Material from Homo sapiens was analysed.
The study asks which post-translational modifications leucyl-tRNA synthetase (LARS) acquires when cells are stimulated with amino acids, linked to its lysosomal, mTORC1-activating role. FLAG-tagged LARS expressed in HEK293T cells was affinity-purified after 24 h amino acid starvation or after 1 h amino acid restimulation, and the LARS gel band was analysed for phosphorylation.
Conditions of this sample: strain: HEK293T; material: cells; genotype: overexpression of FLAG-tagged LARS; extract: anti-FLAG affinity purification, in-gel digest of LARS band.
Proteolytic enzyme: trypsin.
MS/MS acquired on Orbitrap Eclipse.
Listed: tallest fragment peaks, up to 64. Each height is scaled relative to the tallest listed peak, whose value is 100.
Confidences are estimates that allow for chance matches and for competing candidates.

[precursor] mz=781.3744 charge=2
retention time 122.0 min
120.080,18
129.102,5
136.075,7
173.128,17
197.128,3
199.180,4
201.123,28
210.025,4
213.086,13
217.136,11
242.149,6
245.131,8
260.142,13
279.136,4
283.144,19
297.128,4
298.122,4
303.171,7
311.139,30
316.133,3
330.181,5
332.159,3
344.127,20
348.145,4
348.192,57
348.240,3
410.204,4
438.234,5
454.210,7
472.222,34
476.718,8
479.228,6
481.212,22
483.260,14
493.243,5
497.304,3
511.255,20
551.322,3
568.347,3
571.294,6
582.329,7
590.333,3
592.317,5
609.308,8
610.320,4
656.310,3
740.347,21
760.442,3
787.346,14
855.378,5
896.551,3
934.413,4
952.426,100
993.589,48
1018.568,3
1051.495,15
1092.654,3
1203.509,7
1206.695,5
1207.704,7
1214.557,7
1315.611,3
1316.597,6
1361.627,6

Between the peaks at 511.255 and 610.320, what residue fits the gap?
Delta = 99.065; match: valine (V) (residue mass 99.068).

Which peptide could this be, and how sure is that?
SIFYVPDMKPSMF
Estimated probability: 99%

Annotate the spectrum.
* 297.128 = y2
* 481.212 = y4
* 609.308 = y5
* 740.347 = y6
* 855.378 = y7
* 952.426 = y8
* 476.718 = y8++
* 1051.495 = y9
* 1214.557 = y10
* 1361.627 = y11
* 201.123 = b2
* 348.192 = b3
* 511.255 = b4
* 610.320 = b5
* 934.413 = y8-H2O
* 330.181 = b3-H2O
* 493.243 = b4-H2O
* 592.317 = b5-H2O
* 173.128 = a2
* 483.260 = a4
* 582.329 = a5
* 197.128 = int VP
* 213.086 = int PD
* 260.142 = int MK
* 283.144 = int FY-CO
* 298.122 = int PSM-H2O
* 311.139 = int FY
* 316.133 = int PSM
* 344.127 = int PDM
* 472.222 = int PDMK
* 656.310 = int PDMKPS
* 120.080 = imm(F)
* 136.075 = imm(Y)

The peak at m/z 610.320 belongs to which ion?
Peak m/z 610.320 -> b5: the first 5 residues (SIFYV), charge 1+.

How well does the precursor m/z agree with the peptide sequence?
Expected m/z 781.3751; deviation -0.9 ppm.

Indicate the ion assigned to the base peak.
The ion y8 accounts for m/z 952.426: the last 8 residues (PDMKPSMF), charge 1+.

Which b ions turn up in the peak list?
b2, b3, b4 and b5.